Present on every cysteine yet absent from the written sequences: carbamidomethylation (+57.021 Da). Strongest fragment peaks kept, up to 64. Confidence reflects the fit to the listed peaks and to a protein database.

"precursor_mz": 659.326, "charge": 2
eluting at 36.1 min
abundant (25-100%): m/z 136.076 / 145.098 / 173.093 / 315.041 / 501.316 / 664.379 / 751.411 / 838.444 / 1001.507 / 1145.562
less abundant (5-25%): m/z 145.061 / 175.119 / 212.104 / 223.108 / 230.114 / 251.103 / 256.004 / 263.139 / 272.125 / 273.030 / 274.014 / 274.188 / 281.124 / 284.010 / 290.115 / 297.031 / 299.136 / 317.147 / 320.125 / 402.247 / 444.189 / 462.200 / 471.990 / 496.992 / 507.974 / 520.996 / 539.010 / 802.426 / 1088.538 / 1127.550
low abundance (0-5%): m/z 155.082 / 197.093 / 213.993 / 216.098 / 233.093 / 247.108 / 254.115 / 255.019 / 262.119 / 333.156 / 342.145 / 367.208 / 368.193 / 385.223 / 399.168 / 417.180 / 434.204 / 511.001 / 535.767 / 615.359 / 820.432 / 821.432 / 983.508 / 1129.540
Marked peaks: 175.119 = y1 +R; 274.188 = y2 +V; 402.247 = y3 +Q; 501.316 = y4 +V; 664.379 = y5 +Y; 751.411 = y6 +S; 838.444 = y7 +S; 1001.507 = y8 +Y; 1088.538 = y9 +S; 1145.562 = y10 +G; 173.093 = b2 +TA; 230.114 = b3 +G; 317.147 = b4 +S; 385.223 = y3-NH3; 367.208 = y6-H2O^2+; 820.432 = y7-H2O; 535.767 = y9-H2O^2+; 1127.550 = y10-H2O; 155.082 = b2-H2O; 212.104 = b3-H2O; 299.136 = b4-H2O; 462.200 = b5-H2O; 145.098 = a2; 145.061 = int(GS); 216.098 = int(AGS); 223.108 = int(SY-CO); 233.093 = int(SY-H2O); 251.103 = int(SY); 263.139 = int(YV); 136.076 = imm Y
Match: TAGSYSSYVQVR
Posterior probability: 99%
Formula: C57H88N16O20 | Intensity explained: 73% | Bond coverage: 10 of 11 | Precursor neutral mass: 1316.637 Da

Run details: The sample derives from Homo sapiens. Note that fragmentation was by HCD.